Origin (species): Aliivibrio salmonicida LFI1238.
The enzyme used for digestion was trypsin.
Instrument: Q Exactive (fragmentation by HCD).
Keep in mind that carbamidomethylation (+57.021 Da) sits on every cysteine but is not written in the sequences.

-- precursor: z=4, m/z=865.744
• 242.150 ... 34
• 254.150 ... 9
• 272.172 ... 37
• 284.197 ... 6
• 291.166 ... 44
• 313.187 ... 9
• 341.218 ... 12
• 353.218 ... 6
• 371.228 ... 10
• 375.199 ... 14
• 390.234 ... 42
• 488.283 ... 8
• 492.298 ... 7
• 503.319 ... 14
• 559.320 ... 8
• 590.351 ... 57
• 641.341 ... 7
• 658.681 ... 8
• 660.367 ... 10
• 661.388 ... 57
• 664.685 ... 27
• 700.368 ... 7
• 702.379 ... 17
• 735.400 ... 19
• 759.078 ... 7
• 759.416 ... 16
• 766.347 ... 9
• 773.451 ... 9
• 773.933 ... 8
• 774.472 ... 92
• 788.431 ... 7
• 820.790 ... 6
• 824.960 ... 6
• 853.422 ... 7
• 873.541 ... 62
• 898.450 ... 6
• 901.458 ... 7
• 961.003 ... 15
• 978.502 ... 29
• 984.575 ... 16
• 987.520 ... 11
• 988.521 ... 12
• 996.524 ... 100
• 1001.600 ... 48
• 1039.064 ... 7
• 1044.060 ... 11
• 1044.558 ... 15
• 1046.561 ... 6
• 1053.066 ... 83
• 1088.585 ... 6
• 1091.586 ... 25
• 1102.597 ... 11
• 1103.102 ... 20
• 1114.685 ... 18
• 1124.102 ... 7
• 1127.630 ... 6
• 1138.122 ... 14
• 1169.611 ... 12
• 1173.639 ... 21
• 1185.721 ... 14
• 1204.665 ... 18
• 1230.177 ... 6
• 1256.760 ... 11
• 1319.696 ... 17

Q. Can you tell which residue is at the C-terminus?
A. Lysine, K.

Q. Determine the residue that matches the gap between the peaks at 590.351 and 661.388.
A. With a residue mass of 71.037, alanine (A) matches the gap of 71.037.

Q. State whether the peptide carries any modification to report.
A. No, none.

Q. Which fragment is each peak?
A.
| m/z | ion |
|---|---|
| 291.166 | y3+ +GSK |
| 390.234 | y4+ +V |
| 503.319 | y5+ +I |
| 590.351 | y6+ +S |
| 661.388 | y7+ +A |
| 774.472 | y8+ +I |
| 873.541 | y9+ +V |
| 1001.600 | y10+ +Q |
| 1114.685 | y11+ +L |
| 1185.721 | y12+ +A |
| 1256.760 | y13+ +A |
| 242.150 | b3+ +IGA |
| 766.347 | b8+ |
| 978.502 | b10+ +VI |
| 1091.586 | b11+ +L |
| 1204.665 | b12+ +L |
| 1319.696 | b13+ +D |
| 773.933 | b15++ +KV |
| 961.003 | b19++ |
| 996.524 | b20++ +A |
| 664.685 | b20+++ |
| 1053.066 | b21++ +I |
| 702.379 | b21+++ |
| 1102.597 | b22++ +V |
| 735.400 | b22+++ |
| 1138.122 | b23++ +A |
| 759.078 | b23+++ |
| 1173.639 | b24++ +A |
| 1230.177 | b25++ +L |
| 984.575 | y10-NH3+ |
| 492.298 | y10-H2O++ |
| 987.520 | b20-H2O++ |
| 1044.060 | b21-H2O++ |
| 1044.558 | b21-NH3++ |
| 284.197 | internal-AIV |
| 313.187 | internal-ALQ |
| 341.218 | internal-LQV |
| 371.228 | internal-VIAS |
| 759.416 | b23+++ isotope |
| 1103.102 | b22++ isotope |

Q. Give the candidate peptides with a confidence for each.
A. {"IGAENSGHVILLDKVTTGDAIVAALQVIASIVGSK": 0.99}